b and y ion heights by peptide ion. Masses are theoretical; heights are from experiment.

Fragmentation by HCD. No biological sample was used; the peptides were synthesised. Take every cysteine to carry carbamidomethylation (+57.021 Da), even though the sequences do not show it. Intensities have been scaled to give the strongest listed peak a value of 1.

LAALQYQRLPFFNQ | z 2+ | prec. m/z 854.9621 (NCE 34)
<pre>
147.076/1.00 = y1
185.128/0.89 = b2
256.166/0.94 = b3
261.119/0.72 = y2
369.250/0.17 = b4
408.188/0.13 = y3
652.309/0.40 = y5
921.494/0.30 = y7
944.531/0.49 = b8
1049.553/0.16 = y8
1057.615/0.37 = b9
1212.616/0.53 = y9
1301.736/0.20 = b11
1340.675/0.45 = y10
</pre>

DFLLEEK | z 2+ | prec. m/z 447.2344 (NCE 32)
<pre>
147.113/0.19 = y1
263.103/0.55 = b2
276.155/0.44 = y2
316.187/0.01 = y5++
376.187/0.07 = b3
405.198/0.27 = y3
518.282/0.72 = y4
631.366/1.00 = y5
778.435/0.02 = y6
</pre>

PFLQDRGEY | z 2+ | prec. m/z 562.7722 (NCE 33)
<pre>
182.081/0.10 = y1
245.128/0.42 = b2
358.213/0.06 = b3
472.235/0.06 = b8++
486.271/0.02 = b4
524.246/0.11 = y4
639.273/0.14 = y5
757.399/0.02 = b6
767.332/0.42 = y6
814.421/0.01 = b7
880.416/1.00 = y7
943.463/0.05 = b8
1027.484/0.63 = y8
</pre>

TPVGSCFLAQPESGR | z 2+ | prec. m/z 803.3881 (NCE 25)
<pre>
175.119/0.03 = y1
199.108/0.18 = b2
232.140/0.04 = y2
298.176/0.21 = b3
319.172/0.10 = y3
355.198/0.11 = b4
442.230/0.09 = b5
448.215/0.03 = y4
545.268/1.00 = y5
602.260/0.06 = b6
673.326/0.34 = y6
704.338/0.11 = y13++
744.363/0.51 = y7
749.329/0.08 = b7
752.864/0.47 = y14++
857.448/0.28 = y8
862.413/0.13 = b8
933.450/0.12 = b9
1004.516/0.27 = y9
1061.508/0.27 = b10
1164.547/0.25 = y10
1251.579/0.18 = y11
1287.604/0.03 = b12
1308.600/0.67 = y12
1407.669/0.22 = y13
</pre>

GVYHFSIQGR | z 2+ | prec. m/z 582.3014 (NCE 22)
<pre>
157.097/0.02 = b2
175.119/0.07 = y1
232.140/0.13 = y2
320.160/0.03 = b3
360.199/0.09 = y3
422.725/0.87 = y7++
457.219/0.37 = b4
473.283/0.10 = y4
504.257/1.00 = y8++
553.791/0.03 = y9++
560.315/0.54 = y5
604.288/0.32 = b5
691.320/0.04 = b6
707.383/0.78 = y6
804.404/0.03 = b7
844.442/0.34 = y7
932.462/0.07 = b8
1007.506/0.13 = y8
</pre>

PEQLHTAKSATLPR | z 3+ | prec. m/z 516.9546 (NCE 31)
<pre>
175.119/0.37 = y1
227.103/0.63 = b2
272.172/0.37 = y2
303.156/0.16 = b5++
353.680/0.37 = b6++
355.161/0.47 = b3
385.256/0.26 = y3
386.737/0.16 = y7++
389.198/0.16 = b7++
422.256/0.47 = y8++
453.246/0.58 = b8++
468.245/0.11 = b4
472.780/0.16 = y9++
486.303/0.37 = y4
496.762/0.16 = b9++
541.309/0.42 = y10++
557.341/0.32 = y5
582.804/0.05 = b11++
597.851/0.26 = y11++
605.304/0.26 = b5
644.373/1.00 = y6
661.881/0.53 = y12++
726.402/0.74 = y13++
772.468/0.21 = y7
777.389/0.21 = b7
843.505/0.53 = y8
944.552/0.16 = y9
</pre>

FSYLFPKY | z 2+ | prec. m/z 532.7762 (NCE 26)
<pre>
182.081/0.11 = y1
235.108/0.59 = b2
310.176/0.35 = y2
398.171/0.28 = b3
407.229/1.00 = y3
415.726/0.19 = y6++
459.242/0.02 = y7++
511.255/0.15 = b4
554.297/0.80 = y4
658.324/0.06 = b5
667.381/0.43 = y5
755.376/0.01 = b6
830.445/0.76 = y6
883.471/0.01 = b7
917.477/0.48 = y7
</pre>

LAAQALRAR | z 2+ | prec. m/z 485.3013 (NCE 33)
<pre>
175.119/1.00 = y1
185.128/0.86 = b2
246.156/0.16 = y2
256.166/0.19 = b3
293.693/0.09 = y5++
357.722/0.10 = y6++
384.224/0.10 = b4
393.241/0.44 = y7++
402.257/0.04 = y3
428.759/0.52 = y8++
455.261/0.07 = b5
515.341/0.10 = y4
586.378/0.27 = y5
714.437/0.17 = y6
724.446/0.21 = b7
785.474/0.27 = y7
795.484/0.15 = b8
856.511/0.12 = y8
</pre>

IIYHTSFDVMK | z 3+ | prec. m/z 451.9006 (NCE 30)
<pre>
147.113/0.43 = y1
227.175/0.19 = b2
278.153/0.36 = y2
377.222/0.24 = y3
482.731/1.00 = y8++
492.249/0.13 = y4
564.263/0.43 = y9++
620.805/0.31 = y10++
639.317/0.11 = y5
726.349/0.30 = y6
827.397/0.87 = y7
964.456/0.30 = y8
977.473/0.04 = b8
</pre>